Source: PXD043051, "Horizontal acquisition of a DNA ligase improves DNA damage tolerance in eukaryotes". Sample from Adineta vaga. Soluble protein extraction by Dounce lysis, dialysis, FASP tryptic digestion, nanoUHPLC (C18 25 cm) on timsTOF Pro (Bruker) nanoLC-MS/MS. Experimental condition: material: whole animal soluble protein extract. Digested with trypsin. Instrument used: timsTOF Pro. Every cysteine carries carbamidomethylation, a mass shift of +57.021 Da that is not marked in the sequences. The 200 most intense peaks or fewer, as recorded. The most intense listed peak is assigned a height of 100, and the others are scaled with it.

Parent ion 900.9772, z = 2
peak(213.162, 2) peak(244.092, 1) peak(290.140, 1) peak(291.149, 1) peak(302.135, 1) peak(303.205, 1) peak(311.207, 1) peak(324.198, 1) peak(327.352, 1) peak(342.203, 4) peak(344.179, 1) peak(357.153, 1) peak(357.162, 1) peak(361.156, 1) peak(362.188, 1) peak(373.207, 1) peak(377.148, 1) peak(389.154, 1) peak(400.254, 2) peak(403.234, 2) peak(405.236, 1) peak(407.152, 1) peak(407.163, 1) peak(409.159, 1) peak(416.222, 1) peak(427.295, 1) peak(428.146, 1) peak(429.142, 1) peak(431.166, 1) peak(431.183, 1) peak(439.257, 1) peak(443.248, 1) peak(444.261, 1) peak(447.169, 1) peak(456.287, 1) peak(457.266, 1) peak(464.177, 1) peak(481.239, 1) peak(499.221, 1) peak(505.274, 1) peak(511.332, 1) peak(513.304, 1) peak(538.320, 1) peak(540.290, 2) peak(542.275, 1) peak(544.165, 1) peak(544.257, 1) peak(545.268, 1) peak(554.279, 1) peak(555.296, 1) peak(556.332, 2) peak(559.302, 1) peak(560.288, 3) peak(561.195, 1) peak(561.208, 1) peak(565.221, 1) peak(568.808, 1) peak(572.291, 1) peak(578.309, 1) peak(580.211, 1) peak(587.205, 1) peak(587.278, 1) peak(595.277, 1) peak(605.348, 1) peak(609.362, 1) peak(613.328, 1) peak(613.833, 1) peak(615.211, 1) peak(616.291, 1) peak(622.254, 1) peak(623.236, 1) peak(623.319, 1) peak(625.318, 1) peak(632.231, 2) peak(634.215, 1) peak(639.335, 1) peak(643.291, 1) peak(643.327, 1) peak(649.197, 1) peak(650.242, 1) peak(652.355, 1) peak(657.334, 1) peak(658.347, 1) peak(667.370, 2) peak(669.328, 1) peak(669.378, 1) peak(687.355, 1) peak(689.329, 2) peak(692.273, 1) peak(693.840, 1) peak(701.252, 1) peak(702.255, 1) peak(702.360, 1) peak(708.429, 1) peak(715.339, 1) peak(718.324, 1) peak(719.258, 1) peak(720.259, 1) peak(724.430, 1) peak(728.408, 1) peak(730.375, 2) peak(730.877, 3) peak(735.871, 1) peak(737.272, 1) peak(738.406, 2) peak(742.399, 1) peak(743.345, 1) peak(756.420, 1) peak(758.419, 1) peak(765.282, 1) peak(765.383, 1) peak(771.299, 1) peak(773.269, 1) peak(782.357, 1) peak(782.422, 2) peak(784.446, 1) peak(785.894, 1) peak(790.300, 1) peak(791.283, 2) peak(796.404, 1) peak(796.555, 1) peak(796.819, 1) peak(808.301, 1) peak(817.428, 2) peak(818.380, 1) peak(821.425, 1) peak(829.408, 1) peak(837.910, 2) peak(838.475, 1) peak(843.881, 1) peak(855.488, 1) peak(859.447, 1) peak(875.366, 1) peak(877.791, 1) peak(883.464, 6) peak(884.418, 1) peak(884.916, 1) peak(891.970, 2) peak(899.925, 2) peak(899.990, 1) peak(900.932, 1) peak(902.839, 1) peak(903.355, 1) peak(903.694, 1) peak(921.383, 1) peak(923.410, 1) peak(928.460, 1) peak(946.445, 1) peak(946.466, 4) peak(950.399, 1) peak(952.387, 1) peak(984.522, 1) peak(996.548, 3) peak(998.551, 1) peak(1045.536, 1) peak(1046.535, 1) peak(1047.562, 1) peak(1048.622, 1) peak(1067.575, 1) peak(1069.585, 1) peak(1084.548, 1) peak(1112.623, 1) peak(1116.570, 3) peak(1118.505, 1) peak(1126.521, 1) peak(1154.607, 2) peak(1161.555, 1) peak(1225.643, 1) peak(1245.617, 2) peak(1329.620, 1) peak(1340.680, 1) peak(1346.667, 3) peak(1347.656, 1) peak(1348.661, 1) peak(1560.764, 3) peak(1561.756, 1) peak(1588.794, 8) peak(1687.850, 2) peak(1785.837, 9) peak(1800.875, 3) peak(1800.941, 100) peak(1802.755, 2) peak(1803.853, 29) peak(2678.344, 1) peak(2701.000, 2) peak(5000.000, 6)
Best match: LVEITEAVEKECPVGK (0.99)
Modified residues: only the fixed ones
Elemental formula: C78H133N19O27S
Theoretical neutral mass: 1799.9339 Da
Bonds covered: 13 of 15
Source protein: RNA ligase domain-containing protein (XAT740_LOCUS20774, A0A814SI45)
Residues: 208-223
Residues the ladder does not order: V14-K16
Annotated peaks: 213.162 = b(2) | 302.135 = internal TEA | 303.205 = y(3) | 324.198 = b(3)-18 | 342.203 = b(3) | 344.179 = internal EIT | 357.162 = internal CPV | 400.254 = y(4) | 443.248 = internal VEIT | 538.320 = b(5)-18 | 556.332 = b(5) | 560.288 = y(5) | 623.319 = y(11)^2+ | 667.370 = b(6)-18 | 689.329 = y(6) | 730.375 = y(13)^2+ | 730.877 = y(13)^2+ isotope | 738.406 = b(7)-18 | 756.420 = b(7) | 785.894 = y(14)-18^2+ | 817.428 = y(7) | 855.488 = b(8) | 891.970 = precursor-18^2+ | 928.460 = y(8)-18 | 946.466 = y(8) | 984.522 = b(9) | 1045.536 = y(9) | 1046.535 = y(9) isotope | 1112.623 = b(10) | 1116.570 = y(10) | 1245.617 = y(11) | 1329.620 = y(12)-17 | 1346.667 = y(12) | 1588.794 = y(14) | 1687.850 = y(15) | 1800.941 = precursor